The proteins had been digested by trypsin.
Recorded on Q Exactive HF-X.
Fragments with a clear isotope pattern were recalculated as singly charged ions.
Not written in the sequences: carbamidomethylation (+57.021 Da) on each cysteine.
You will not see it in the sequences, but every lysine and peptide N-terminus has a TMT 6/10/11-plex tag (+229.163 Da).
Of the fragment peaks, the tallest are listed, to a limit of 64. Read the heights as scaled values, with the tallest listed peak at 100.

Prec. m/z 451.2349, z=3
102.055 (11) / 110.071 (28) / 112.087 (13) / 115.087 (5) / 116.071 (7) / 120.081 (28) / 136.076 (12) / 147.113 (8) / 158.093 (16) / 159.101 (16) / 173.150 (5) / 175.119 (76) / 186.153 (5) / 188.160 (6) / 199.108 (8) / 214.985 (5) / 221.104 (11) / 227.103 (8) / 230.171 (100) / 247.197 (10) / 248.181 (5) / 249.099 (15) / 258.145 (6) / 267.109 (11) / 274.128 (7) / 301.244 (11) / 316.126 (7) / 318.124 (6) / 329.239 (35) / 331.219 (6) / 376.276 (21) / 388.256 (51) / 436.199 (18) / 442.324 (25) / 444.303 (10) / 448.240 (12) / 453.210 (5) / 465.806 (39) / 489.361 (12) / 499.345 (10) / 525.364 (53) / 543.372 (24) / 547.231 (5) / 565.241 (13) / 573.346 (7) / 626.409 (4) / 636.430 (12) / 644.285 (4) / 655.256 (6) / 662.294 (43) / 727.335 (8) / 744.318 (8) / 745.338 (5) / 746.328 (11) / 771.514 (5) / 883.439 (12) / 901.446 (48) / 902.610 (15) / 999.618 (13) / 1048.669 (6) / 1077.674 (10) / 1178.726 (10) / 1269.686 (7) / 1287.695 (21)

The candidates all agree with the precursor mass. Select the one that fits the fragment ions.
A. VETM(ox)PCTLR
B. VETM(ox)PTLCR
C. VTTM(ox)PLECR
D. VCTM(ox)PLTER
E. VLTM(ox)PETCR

The answer is E.

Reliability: firm, 99%
What each peak is:
175.12,y1 +R
436.20,y3 +TC
565.24,y4 +E
662.29,y5 +P
329.24,b1 +V
442.32,b2 +L
543.37,b3 +T
158.09,y1-NH3
318.12,y2-NH3
547.23,y4-H2O
644.29,y5-H2O
525.36,b3-H2O
626.41,b4-CH4SO
301.24,a1
102.06,imm. E
112.09,imm. R-NH3
230.17,intact tag